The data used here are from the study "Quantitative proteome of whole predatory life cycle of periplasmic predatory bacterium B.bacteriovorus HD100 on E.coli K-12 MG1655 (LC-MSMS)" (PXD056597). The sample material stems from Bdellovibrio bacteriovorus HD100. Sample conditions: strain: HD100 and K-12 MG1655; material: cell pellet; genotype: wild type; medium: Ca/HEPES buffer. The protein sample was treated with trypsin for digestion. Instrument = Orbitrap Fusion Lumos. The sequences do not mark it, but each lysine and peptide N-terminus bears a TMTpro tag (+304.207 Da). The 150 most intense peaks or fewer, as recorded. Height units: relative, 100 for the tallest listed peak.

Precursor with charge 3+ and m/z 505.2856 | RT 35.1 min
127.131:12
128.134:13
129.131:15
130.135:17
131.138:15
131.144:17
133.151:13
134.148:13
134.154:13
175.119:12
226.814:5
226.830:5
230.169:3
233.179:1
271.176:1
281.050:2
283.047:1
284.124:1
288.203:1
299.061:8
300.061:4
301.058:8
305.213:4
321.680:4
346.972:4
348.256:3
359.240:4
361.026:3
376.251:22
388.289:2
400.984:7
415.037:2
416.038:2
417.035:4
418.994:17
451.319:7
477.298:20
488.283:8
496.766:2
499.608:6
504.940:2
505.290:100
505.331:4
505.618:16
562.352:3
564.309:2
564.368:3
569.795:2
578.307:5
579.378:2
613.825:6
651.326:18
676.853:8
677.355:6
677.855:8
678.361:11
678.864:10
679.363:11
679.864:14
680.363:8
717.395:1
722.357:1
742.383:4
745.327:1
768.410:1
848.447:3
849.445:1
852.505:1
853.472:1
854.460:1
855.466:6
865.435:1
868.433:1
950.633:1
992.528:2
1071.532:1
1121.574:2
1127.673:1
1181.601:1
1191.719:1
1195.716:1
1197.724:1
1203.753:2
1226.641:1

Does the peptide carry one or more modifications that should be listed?
No, nothing to report.

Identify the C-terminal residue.
Arginine, i.e. R.

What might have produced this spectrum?
AEHLRDEAIR (prob. 99%)

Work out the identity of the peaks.
175.119 -> y1+, 288.203 -> y2+, 359.240 -> y3+, 488.283 -> y4+, 569.795 -> y9++, 376.251 -> b1+, 321.680 -> b3++, 578.307 -> b7++, 1226.641 -> b8+, 613.825 -> b8++, 271.176 -> y2-NH3+, 742.383 -> y6-NH3+, 855.466 -> y7-NH3+, 992.528 -> y8-NH3+, 496.766 -> y8-NH3++, 1121.574 -> y9-NH3+, 348.256 -> a1+, 477.298 -> a2+, 499.608 -> precursor-NH3+++, 305.213 -> intact tag, 127.131 -> reporter, 128.134 -> reporter, 129.131 -> reporter, 130.135 -> reporter, 131.138 -> reporter, 131.144 -> reporter, 133.151 -> reporter, 134.148 -> reporter, 134.154 -> reporter